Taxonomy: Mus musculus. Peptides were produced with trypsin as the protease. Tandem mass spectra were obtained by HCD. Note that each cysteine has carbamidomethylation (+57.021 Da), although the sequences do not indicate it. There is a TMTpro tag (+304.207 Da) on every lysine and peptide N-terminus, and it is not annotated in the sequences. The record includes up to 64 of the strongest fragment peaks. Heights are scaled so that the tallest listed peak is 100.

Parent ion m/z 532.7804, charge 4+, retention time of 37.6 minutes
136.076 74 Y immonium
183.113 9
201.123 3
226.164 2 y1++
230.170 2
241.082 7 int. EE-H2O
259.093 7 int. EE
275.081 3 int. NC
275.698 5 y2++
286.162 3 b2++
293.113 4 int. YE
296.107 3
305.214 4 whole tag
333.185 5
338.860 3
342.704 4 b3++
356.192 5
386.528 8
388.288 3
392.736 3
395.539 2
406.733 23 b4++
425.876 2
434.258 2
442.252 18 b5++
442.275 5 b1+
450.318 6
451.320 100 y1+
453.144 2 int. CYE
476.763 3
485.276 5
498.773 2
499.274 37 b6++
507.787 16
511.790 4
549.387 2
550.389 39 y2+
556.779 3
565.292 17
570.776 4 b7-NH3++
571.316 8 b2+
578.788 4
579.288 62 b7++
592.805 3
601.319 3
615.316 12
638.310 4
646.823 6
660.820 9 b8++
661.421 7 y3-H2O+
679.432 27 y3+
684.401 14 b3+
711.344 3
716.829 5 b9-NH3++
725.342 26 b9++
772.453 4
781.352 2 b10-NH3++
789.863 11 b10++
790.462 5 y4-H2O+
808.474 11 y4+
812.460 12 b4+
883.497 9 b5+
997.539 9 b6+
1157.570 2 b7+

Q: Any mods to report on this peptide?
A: None to report.

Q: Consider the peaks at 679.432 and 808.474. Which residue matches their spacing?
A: A gap of 129.042 fits glutamate (E), residue mass 129.043.

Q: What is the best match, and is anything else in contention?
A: HELQANCYEEVK, almost certain, 99%

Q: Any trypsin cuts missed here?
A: No missed cleavages.

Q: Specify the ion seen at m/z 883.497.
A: The peak at m/z 883.497 is the ion b5+, which here means the first 5 residues (HELQA), charge 1+.

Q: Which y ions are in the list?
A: y1, y2, y3 and y4.

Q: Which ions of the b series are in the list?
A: b1, b2, b3, b4, b5, b6, b7, b8, b9 and b10.